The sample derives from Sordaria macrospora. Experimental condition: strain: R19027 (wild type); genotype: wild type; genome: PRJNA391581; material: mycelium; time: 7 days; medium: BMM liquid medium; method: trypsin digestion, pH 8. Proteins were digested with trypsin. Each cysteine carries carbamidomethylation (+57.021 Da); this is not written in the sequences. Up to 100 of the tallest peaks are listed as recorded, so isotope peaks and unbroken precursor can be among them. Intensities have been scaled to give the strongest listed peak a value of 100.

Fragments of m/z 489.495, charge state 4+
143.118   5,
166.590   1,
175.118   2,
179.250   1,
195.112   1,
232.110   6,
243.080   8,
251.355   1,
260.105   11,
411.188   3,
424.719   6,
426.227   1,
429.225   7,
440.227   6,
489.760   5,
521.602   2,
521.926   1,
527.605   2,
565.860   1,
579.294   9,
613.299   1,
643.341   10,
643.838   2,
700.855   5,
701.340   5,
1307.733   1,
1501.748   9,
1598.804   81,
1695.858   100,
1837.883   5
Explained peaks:
1695.858: y15
1598.804: y14
260.105: b2
643.341: y11++
1501.748: y13
579.294: y10++
429.225: y7++
232.110: a2
424.719: y15++++
701.340: y6
700.855: y12++
1837.883: y16-H2O
411.188: int PPTD
175.118: y1
643.838: y11++ M+1
195.112: int PP
First choice: VCPPTDKGKDRPPCATR, probability 0.99
PTMs: only the fixed ones | Theoretical neutral mass: 1953.9513 Da | Backbone bonds with an ion: 9 of 16 | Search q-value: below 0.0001 | Protein's organism: Sordaria macrospora | Observed mass: 1953.951 Da | Stretches of unproven order: V1-C2, G8-D10, P12-T16